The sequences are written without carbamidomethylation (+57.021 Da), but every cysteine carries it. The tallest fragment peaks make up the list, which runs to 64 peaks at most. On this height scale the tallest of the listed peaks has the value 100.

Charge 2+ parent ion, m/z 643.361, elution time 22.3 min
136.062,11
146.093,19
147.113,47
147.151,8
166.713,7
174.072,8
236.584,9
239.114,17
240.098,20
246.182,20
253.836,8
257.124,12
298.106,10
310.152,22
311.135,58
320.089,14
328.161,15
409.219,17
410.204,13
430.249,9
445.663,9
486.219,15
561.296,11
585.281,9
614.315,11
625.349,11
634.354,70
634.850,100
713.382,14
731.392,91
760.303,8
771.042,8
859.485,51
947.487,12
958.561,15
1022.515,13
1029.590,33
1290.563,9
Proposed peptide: QQAVKPSTEAVK [99%]
Formula: C55H96N16O19
Bonds covered: 6 of 11
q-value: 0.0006
Precursor neutral mass: 1284.707 Da
Order not fixed by the main ion series: P6-A10
Matched peaks:
147.113,y1
239.114,b2-H2O
240.098,b2-NH3
246.182,y2
257.124,b2
310.152,b3-H2O
311.135,b3-NH3
328.161,b3
409.219,b4-H2O
410.204,b4-NH3
430.249,y8^2
486.219,int. PSTEA
561.296,b11-H2O^2
634.354,precursor-H2O^2
634.850,precursor-NH3^2
713.382,y7-H2O
731.392,y7
859.485,y8
958.561,y9
1022.515,b10-H2O
1029.590,y10

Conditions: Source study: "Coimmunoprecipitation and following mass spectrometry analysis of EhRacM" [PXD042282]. Sample: Entamoeba histolytica HM-1:IMSS. Enzyme: trypsin. The data come from Orbitrap Fusion Lumos.